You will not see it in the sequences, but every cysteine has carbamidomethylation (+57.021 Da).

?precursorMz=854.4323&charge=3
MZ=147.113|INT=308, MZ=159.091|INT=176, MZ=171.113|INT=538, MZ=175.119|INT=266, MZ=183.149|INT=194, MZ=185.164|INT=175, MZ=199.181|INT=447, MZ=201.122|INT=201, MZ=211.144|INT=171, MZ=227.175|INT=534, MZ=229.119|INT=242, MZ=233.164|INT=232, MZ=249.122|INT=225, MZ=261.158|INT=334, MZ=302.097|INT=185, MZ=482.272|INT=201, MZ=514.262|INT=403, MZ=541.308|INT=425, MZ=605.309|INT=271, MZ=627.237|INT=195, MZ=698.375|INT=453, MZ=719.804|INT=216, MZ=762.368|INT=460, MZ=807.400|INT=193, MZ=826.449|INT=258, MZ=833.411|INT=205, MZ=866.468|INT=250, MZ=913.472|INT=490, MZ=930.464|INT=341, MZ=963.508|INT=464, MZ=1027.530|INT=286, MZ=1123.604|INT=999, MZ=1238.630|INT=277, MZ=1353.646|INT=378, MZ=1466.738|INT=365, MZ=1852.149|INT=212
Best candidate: AVYSDADIFLLDDPLSAVDSHVAK (good, 90%)
PTMs: none; Monoisotopic mass: 2560.2697 Da; Matched intensity: 38%; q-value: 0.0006; Protein match: ATP-binding cassette sub-family C member 3 (ABCC3, O15438); Location: 764-787; Protein's organism: Homo sapiens; Neutral mass: 2560.275 Da
Fragment matches:
y11	1123.604
b2	171.113
y9	913.472
y5	541.308
y13	1353.646
y14	1466.738
y1	147.113
y12	1238.630
y8	826.449
y2-NH3	201.122
internal DAD	302.097

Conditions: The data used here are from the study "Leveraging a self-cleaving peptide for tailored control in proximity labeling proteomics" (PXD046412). The sample was taken from Homo sapiens. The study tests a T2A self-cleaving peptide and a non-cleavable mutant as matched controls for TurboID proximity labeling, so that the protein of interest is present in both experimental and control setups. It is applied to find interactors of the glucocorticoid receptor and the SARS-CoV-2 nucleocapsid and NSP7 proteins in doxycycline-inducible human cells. Conditions of this sample: material: cells; extract: streptavidin pull-down of biotinylated proteins. Protein digestion was performed with trypsin. The experiment used Q Exactive HF as its mass spectrometer. Peaks come from MaxQuant's processed lists, in which most multiply charged fragments are given as 1+.